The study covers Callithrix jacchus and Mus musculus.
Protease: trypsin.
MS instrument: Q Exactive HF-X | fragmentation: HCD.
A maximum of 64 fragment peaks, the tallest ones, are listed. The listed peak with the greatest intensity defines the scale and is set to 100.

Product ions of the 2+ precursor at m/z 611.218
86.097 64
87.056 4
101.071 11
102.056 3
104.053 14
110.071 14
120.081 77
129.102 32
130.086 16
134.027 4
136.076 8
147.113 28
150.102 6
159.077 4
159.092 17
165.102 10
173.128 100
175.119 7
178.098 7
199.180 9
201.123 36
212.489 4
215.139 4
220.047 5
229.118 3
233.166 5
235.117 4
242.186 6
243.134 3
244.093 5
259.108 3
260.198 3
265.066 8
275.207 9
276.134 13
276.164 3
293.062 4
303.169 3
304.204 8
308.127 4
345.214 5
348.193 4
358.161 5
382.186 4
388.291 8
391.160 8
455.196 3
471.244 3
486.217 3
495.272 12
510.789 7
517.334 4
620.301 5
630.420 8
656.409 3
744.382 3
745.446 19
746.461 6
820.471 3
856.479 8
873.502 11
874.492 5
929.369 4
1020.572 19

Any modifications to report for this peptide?
Yes: carboxymethylation on C2, carboxymethylation on C3 and carboxymethylation on C8.

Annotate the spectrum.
{"147.113": "y1", "308.127": "y2", "455.196": "y3", "929.369": "y7", "293.062": "b2", "129.102": "y1-H2O", "130.086": "y1-NH3", "265.066": "a2", "86.097": "immonium L/I", "102.056": "immonium E", "104.053": "immonium M", "120.081": "immonium F"}

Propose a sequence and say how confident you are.
MC[Carboxymethyl]C[Carboxymethyl]ELAFC[Carboxymethyl]K, 98%

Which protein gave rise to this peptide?
Disabled homolog 2-interacting protein (Dab2ip, Q3UHC7, Mus musculus), residues 473 to 481 (not unique: other genes encoding it, 3).